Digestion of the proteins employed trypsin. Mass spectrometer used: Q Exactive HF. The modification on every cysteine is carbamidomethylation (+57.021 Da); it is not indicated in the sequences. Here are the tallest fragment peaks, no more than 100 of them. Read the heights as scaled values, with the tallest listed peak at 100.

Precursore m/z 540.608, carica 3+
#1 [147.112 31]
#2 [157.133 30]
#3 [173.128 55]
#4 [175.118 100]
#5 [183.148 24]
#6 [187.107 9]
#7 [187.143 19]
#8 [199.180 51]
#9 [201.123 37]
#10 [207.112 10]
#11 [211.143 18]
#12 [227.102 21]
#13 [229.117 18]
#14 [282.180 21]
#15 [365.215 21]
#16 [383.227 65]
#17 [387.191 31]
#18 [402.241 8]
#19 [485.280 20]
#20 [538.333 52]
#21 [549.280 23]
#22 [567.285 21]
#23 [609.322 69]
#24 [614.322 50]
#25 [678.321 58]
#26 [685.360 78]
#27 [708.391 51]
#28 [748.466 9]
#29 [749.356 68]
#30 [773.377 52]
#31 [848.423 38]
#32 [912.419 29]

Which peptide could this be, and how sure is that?
PIATPEVYAEM(ox)LNR (confident, 99%)

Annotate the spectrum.
175.118 y1; 183.148 a2; 201.123 int(EV-CO); 211.143 b2; 227.102 int(PE); 229.117 int(EV); 282.180 b3; 365.215 b4-H2O; 383.227 b4; 402.241 y3; 485.280 y4-CH4SO; 549.280 y4; 609.322 b6; 614.322 y5-CH4SO; 678.321 y5; 685.360 y6-CH4SO; 708.391 b7; 749.356 y6; 848.423 y7-CH4SO; 912.419 y7

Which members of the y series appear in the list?
y1, y3, y4, y5, y6 and y7.

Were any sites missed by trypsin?
It has none.